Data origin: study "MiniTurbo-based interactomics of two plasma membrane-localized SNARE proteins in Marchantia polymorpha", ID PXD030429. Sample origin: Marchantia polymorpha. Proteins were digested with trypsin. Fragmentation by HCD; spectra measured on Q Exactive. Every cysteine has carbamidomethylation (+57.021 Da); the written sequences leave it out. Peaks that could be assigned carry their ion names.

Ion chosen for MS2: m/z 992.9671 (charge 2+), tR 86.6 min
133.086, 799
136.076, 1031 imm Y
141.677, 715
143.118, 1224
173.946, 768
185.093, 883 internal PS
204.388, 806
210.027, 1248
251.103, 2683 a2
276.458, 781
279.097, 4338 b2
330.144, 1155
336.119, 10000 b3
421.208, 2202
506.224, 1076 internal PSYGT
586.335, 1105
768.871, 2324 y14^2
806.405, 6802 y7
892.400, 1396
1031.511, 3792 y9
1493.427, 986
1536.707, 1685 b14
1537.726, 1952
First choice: DYGIPSYGTPQPPYQSSK
P(correct): 0.90
Modified residues: none | Molecular formula: C90H129N21O30 | Monoisotopic mass: 1983.9214 Da | Precursor error: -0.9 ppm | Intensity explained: 70% | From protein: Uncharacterized protein (AXG93_1617s1300, A0A176W8K9) | Position in protein: 75-92 | Precursor neutral mass: 1983.920 Da